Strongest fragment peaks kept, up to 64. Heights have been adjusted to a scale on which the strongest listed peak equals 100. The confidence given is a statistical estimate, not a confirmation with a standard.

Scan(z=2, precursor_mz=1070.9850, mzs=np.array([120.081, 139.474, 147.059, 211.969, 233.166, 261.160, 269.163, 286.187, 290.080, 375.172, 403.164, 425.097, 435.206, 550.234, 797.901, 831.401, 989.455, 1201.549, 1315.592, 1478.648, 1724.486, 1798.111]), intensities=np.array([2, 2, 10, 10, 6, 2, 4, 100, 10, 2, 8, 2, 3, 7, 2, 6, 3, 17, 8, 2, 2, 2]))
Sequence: FIC[+71.0371]DIYNPDGTPFEGDPR[+14.0157] [40%] or another sequence or form [60%]
Measured neutral mass: 2139.955 Da
Ion assignments: 120.08 is imm(F); 233.17 is a2+; 261.16 is b2+; 269.16 is y2-NH3+; 286.19 is y2+; 290.08 is int. C[+71.0371]D; 403.16 is int. IC[+71.0371]D; 435.21 is b3+; 550.23 is b4+; 831.40 is y7+; 1201.55 is y11+; 1315.59 is y12+; 1478.65 is y13+

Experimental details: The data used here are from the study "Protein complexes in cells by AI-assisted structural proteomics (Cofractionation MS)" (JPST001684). Species of origin: Bacillus subtilis subsp. subtilis str. 168. Sample details: strain: 168. Digestion of the proteins employed trypsin. Mass spectrometer: Q Exactive.